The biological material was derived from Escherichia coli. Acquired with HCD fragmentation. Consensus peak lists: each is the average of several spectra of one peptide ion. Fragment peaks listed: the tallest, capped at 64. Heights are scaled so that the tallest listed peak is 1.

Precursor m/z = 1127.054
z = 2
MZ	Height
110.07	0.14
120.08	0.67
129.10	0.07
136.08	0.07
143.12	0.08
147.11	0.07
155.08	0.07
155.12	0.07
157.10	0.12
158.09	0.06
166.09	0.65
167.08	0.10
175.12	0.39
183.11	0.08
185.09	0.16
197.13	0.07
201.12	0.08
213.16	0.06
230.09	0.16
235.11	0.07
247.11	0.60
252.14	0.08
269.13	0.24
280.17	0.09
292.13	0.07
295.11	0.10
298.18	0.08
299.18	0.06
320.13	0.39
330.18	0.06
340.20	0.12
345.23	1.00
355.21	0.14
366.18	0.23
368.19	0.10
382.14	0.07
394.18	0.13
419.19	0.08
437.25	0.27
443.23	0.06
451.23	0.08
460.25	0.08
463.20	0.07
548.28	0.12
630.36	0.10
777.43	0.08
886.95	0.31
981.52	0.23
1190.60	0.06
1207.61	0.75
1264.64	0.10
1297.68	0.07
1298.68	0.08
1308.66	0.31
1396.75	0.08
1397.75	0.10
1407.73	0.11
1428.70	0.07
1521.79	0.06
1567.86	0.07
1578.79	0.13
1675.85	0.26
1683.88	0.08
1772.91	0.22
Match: VM(ox)FSPPGNVTPEGFFGIDGLR (near certain)
PTMs: oxidation on M2 | Theoretical neutral mass: 2252.0936 Da | Matched intensity: 68% | Protein: Transcriptional repressor PifC (pifC, P10030) | Order not shown by the fragments: V1-M2, G7-N8, P11-E12, G13-F14, G16-I17, G19-L20
Fragment annotation: 120.08: immonium F, 155.08: PG internal, 157.10: SP-28 internal, 158.09: y1-17, 167.08: SP-18 internal, 175.12: y1, 183.11: b2-64, 185.09: SP internal, 201.12: VT internal, 235.11: FS internal, 247.11: b2, 252.14: PPG internal, 269.13: PGN internal, 280.17: VTP-18 internal, 295.11: M(ox)F internal, 298.18: VTP internal, 330.18: b3-64, 345.23: y3, 366.18: PPGN internal, 368.19: PGNV internal, 382.14: M(ox)FS internal, 394.18: b3, 443.23: y4-17, 460.25: y4, 463.20: b4-18, 630.36: y6, 777.43: y7, 886.95: y17^2, 981.52: y9, 1207.61: y11, 1308.66: y12, 1407.73: y13, 1578.79: y15, 1675.85: y16, 1772.91: y17